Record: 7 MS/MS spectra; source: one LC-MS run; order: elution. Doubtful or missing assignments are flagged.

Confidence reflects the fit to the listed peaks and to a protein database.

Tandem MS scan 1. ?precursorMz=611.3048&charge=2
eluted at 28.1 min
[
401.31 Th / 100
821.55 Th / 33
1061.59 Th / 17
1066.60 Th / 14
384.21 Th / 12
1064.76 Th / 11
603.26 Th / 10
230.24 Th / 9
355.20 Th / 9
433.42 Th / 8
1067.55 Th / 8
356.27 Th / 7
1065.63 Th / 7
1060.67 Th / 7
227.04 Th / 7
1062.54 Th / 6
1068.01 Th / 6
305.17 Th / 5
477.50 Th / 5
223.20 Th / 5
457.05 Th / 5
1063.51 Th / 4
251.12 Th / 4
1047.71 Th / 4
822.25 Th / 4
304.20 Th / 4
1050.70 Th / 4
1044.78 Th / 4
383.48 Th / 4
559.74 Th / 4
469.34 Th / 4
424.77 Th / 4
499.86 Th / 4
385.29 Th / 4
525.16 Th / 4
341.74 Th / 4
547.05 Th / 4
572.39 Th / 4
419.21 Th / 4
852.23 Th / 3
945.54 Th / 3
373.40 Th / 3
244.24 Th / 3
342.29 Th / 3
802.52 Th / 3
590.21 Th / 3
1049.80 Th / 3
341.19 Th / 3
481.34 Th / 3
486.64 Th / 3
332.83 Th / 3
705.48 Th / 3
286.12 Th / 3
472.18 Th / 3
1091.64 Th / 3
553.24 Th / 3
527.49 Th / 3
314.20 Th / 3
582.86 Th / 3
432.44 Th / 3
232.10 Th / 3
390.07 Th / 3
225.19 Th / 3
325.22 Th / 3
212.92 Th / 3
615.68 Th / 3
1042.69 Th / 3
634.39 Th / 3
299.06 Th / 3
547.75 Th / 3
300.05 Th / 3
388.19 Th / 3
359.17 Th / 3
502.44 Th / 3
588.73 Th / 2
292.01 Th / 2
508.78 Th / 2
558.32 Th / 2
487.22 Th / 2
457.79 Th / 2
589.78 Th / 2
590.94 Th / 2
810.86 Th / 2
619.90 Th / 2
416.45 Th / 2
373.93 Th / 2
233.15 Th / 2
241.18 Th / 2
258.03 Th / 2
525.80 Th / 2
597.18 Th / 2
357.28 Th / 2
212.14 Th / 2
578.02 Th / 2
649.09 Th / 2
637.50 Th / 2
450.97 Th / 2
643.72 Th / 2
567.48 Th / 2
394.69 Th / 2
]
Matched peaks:
| m/z | ion |
|---|---|
| 304.20 | y2 |
| 384.21 | y3-NH3 |
| 385.29 | y3-NH3 iso1 |
| 401.31 | y3 |
| 433.42 | b1 |
| 821.55 | b5 |
| 1047.71 | b7 |
Putative peptide: [+304.2071]-QGESDPER
Confidence: very low
Other candidates: nothing close

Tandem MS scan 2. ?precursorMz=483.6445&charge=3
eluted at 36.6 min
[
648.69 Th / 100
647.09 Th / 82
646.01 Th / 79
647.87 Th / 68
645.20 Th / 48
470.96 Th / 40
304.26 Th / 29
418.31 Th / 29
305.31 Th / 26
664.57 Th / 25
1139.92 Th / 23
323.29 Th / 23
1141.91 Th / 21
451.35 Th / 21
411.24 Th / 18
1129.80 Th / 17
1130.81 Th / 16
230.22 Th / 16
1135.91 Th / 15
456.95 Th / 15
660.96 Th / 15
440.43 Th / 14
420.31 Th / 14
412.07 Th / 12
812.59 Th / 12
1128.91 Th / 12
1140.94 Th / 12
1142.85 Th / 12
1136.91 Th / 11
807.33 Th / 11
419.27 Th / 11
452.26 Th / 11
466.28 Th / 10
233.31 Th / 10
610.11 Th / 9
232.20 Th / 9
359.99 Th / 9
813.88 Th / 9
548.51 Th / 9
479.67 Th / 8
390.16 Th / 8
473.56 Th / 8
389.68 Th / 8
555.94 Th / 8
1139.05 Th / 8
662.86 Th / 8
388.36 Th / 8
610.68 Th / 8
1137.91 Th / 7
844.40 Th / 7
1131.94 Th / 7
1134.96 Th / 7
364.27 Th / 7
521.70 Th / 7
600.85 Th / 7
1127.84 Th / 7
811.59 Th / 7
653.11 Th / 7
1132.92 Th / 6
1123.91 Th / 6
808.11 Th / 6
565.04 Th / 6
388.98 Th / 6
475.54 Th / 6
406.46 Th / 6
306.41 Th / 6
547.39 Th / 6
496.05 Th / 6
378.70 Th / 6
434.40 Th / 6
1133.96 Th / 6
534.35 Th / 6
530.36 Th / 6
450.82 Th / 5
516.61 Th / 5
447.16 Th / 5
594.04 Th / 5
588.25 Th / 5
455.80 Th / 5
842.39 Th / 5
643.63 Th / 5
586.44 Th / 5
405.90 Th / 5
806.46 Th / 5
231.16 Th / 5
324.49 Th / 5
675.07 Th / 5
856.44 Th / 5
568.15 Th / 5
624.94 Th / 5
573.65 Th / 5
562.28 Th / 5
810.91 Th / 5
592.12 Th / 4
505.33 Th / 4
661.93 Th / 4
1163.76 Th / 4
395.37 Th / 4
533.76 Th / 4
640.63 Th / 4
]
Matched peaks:
| m/z | ion |
|---|---|
| 304.26 | y2++ |
| 451.35 | y1 |
| 547.39 | b2 |
| 842.39 | b5 |
Putative peptide: [+304.2071]-NQVPVRK[+304.2071]
Confidence: low
Other candidates: nothing close

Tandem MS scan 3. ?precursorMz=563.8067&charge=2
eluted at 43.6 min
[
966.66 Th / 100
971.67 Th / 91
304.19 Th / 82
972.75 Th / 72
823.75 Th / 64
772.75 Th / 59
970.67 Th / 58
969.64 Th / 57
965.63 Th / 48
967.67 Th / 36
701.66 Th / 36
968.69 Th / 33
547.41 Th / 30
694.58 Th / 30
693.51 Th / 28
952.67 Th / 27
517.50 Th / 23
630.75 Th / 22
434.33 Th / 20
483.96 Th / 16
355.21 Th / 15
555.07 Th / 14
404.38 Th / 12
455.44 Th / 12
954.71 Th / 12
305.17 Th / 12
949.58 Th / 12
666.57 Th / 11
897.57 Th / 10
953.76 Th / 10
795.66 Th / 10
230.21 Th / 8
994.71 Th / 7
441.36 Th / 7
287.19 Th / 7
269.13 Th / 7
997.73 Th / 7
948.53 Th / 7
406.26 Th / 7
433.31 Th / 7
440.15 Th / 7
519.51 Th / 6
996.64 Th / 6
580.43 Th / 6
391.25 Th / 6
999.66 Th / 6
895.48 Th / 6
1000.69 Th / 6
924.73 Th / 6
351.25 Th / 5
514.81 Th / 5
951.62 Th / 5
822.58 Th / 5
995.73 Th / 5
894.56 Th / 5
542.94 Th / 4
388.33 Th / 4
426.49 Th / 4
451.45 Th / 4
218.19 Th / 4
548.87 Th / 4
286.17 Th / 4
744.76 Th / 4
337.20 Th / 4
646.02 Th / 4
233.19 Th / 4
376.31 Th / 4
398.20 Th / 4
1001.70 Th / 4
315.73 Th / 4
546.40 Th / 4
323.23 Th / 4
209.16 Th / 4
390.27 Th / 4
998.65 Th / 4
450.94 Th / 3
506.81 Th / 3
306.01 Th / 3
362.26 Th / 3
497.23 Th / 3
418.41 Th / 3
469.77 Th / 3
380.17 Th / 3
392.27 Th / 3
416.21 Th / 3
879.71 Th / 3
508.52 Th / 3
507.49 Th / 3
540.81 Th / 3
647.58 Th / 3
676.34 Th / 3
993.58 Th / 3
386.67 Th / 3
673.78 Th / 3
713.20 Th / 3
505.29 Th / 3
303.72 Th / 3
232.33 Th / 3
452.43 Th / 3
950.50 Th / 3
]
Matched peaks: none made
Putative peptide: no peptide assigned

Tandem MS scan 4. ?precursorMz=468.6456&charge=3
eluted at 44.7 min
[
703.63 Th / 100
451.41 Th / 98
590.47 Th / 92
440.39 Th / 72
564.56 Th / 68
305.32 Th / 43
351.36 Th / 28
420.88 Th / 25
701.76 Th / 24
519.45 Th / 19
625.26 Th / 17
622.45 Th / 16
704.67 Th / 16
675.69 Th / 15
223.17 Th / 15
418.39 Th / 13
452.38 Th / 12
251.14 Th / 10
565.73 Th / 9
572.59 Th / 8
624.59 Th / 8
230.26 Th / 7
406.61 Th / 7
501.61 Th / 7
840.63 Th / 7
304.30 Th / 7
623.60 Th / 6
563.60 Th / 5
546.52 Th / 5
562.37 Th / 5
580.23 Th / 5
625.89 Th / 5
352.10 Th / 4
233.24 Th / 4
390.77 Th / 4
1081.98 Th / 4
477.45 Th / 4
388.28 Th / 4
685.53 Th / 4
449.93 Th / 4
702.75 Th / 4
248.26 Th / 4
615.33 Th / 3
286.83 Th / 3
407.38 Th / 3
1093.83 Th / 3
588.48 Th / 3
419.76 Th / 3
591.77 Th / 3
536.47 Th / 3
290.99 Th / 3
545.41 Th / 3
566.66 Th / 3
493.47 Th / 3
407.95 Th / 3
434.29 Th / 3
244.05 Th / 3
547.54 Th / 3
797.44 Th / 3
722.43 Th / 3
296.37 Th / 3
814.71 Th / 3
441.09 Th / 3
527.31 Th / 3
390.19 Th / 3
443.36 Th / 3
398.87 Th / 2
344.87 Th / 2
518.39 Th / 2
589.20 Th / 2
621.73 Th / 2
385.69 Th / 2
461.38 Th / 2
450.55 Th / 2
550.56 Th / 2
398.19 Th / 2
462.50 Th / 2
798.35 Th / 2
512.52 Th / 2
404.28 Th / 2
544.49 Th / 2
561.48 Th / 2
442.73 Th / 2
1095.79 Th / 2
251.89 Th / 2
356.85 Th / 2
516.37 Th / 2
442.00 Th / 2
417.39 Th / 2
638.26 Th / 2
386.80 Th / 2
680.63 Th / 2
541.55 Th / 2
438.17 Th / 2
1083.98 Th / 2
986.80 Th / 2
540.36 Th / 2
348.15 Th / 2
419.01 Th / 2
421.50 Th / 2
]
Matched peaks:
| m/z | ion |
|---|---|
| 351.36 | y3++ |
| 418.39 | b1 |
| 420.88 | b5++ |
| 451.41 | y1 |
| 452.38 | y1 iso1 |
| 477.45 | b6++ |
| 546.52 | y2-H2O |
| 564.56 | y2 |
| 565.73 | y2 iso1 |
| 685.53 | b4-H2O |
| 701.76 | y3 |
| 702.75 | y3 iso1 |
| 703.63 | b4 |
| 704.67 | b4 iso1 |
| 840.63 | b5 |
Putative peptide: [+304.2071]-IVSVHLK[+304.2071]
Confidence: very low
Other candidates: nothing close

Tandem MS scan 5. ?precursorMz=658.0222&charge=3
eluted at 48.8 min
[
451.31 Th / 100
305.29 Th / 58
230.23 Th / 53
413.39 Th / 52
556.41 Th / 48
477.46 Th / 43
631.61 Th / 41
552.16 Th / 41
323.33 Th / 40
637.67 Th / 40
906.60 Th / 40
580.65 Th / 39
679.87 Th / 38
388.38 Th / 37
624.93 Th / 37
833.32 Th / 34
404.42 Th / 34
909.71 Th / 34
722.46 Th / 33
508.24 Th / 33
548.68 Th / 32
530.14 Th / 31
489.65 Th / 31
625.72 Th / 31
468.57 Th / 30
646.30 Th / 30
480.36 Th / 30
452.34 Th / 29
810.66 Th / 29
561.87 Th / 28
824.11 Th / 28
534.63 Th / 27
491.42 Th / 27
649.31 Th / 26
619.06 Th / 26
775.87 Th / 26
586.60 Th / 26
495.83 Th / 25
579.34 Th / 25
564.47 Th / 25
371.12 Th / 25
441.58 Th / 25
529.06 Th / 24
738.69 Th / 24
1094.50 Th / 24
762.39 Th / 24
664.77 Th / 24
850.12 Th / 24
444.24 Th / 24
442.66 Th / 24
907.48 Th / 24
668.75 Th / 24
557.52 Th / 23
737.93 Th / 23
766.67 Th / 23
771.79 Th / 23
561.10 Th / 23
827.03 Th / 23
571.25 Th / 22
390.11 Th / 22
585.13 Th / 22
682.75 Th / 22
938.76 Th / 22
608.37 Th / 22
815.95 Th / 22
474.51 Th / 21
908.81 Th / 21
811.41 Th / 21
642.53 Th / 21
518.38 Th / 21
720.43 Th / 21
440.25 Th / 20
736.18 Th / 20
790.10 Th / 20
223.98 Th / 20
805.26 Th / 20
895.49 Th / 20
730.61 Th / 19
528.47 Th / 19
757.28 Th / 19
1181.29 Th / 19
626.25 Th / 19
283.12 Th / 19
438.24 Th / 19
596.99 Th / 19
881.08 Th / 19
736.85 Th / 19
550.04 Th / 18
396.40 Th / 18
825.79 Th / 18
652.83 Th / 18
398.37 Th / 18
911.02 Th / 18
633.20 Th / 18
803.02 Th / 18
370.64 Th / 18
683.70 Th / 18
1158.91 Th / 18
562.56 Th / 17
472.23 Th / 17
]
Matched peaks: none made
Putative peptide: unknown

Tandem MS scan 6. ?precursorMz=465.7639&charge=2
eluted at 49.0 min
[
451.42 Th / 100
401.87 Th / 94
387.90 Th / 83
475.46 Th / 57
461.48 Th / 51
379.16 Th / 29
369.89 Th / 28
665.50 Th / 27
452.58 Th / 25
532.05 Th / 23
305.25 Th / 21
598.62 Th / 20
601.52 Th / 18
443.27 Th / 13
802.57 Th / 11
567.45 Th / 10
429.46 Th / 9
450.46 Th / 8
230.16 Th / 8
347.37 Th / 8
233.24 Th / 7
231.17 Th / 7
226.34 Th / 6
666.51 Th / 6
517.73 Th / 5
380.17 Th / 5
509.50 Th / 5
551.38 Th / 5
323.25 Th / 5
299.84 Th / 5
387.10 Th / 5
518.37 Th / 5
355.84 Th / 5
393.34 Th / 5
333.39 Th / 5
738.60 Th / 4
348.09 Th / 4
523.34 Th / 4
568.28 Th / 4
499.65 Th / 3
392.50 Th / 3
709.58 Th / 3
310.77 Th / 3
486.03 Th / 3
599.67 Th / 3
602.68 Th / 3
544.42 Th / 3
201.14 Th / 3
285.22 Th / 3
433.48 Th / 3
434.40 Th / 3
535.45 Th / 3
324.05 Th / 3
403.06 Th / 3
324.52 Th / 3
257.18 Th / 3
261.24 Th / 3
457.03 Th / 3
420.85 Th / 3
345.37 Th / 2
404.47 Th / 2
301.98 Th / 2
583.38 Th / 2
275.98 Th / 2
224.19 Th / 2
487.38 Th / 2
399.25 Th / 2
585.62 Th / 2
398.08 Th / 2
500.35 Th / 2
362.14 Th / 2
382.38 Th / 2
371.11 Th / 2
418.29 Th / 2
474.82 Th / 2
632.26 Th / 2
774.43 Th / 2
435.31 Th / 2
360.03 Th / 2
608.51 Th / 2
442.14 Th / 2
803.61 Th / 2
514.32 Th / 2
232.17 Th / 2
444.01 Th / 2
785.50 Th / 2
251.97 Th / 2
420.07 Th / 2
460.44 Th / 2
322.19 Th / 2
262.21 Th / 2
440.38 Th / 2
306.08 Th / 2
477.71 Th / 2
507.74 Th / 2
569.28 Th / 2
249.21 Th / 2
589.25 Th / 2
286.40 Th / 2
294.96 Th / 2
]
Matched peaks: none made
Putative peptide: no peptide assigned

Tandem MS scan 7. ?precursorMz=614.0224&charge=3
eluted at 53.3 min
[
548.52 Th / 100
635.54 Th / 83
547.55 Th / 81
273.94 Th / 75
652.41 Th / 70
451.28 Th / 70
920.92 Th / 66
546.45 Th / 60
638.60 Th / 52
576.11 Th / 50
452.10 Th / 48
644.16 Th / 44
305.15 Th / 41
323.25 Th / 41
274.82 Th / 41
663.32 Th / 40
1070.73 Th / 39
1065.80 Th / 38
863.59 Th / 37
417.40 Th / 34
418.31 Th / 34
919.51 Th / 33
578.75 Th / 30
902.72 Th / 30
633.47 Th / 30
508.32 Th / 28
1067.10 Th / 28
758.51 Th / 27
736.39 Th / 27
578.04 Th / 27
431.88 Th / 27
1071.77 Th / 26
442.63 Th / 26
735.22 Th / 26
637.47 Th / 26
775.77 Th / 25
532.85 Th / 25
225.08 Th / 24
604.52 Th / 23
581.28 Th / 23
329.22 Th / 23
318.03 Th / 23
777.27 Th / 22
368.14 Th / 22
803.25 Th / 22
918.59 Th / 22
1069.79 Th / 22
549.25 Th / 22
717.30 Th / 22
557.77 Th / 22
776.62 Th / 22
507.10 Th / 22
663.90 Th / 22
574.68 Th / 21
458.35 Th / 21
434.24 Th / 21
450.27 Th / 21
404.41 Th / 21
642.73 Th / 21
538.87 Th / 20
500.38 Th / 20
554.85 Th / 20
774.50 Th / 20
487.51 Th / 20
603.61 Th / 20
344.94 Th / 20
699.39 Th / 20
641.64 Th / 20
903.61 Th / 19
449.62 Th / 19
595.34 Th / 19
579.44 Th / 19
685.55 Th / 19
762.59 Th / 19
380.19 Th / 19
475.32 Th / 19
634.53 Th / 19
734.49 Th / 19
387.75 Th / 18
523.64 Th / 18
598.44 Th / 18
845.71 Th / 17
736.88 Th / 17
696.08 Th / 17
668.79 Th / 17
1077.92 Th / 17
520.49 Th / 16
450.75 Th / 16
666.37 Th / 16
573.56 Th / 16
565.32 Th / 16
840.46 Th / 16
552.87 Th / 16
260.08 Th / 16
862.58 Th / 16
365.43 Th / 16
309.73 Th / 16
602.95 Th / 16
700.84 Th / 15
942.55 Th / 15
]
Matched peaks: none made
Putative peptide: unassigned

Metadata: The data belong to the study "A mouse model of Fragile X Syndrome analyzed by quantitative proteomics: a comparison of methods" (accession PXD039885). Derived from Mus musculus. The study compares seven quantitative proteomics strategies (label-free DDA, BoxCar, DIA, and several TMTpro methods including MS2, SPS-MS3, real-time search and complementary ion quantification) on cerebellum from wild type and Fmr1 knockout mice, a model of Fragile X Syndrome. Four biological replicates per genotype, each pooled from three mice, were prepared. In TMT runs all samples of both genotypes are multiplexed in one run. Conditions of this sample: material: cerebellum; tmt mix: wild type and Fmr1 knockout. The digesting enzyme was trypsin. Instrument = Orbitrap Eclipse; fragmentation = HCD. Fragments were measured at unit resolution, so match them within 0.5 m/z.